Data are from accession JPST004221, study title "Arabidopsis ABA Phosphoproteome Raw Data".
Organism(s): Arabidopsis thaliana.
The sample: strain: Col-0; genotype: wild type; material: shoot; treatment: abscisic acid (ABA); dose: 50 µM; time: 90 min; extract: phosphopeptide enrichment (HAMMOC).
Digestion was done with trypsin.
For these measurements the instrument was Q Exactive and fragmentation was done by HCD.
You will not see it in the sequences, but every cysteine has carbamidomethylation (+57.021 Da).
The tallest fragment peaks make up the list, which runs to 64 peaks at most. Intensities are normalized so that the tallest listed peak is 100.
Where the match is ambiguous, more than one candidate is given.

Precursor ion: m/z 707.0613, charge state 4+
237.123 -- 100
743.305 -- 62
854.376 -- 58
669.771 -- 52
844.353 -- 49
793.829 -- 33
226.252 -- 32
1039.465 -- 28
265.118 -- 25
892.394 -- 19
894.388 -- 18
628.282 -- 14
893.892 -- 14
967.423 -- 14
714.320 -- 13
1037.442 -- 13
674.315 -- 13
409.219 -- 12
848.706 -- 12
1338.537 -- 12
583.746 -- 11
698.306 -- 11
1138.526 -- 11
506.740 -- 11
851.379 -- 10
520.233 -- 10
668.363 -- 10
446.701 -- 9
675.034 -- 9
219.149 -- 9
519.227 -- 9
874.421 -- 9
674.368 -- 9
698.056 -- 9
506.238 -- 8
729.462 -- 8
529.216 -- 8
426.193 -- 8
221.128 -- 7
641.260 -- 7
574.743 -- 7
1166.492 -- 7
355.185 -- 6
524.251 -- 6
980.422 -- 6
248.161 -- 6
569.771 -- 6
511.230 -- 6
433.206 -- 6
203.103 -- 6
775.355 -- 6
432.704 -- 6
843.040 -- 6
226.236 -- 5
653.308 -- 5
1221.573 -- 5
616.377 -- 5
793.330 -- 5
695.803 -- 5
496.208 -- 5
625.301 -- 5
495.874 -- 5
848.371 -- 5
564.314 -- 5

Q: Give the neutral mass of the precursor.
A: 2824.216 Da. Working: subtract the proton mass 1.00728 from the m/z, then multiply by 4.

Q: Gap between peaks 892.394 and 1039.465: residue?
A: Peak-to-peak difference 147.071; matches phenylalanine (F), residue mass 147.068.

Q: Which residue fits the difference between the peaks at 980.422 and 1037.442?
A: A residue mass of 57.021, that of glycine (G), matches the observed gap of 57.020.

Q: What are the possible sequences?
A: {"TYGGYHNVFVTTFGDEGEHW[Trp->Kynurenin]DSFR": "90%"}

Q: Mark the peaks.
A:
int(TT): 203.103
a2+: 237.123
b2+: 265.118
y3+: 409.219
y6++: 426.193
b8++: 446.701
y12+++: 495.874
y12+++ isotope: 496.208
y4-H2O+: 506.238
b9-H2O++: 511.230
y8++: 519.227
b9++: 520.233
y4+: 524.251
b10++: 569.771
y9-H2O++: 574.743
y9++: 583.746
y10++: 641.260
y11++: 669.771
y5+: 714.320
y12++: 743.305
b7+: 793.330
y13++: 793.829
y14++: 844.353
y6+: 851.379
y22+++: 854.376
b8+: 892.394
y15++: 893.892
y15++ isotope: 894.388
y16++: 967.423
y7+: 980.422
y8+: 1037.442
b9+: 1039.465
b10+: 1138.526
y9+: 1166.492
b11-H2O+: 1221.573
y11+: 1338.537

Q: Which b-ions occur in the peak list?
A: b2, b7, b8, b9 and b10.

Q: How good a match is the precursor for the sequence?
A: +0.3 ppm, based on a calculated m/z of 707.0611.

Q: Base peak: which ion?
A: The peak at m/z 237.123 comes from a2+, that is, the first 2 residues (TY), charge 1+, minus CO.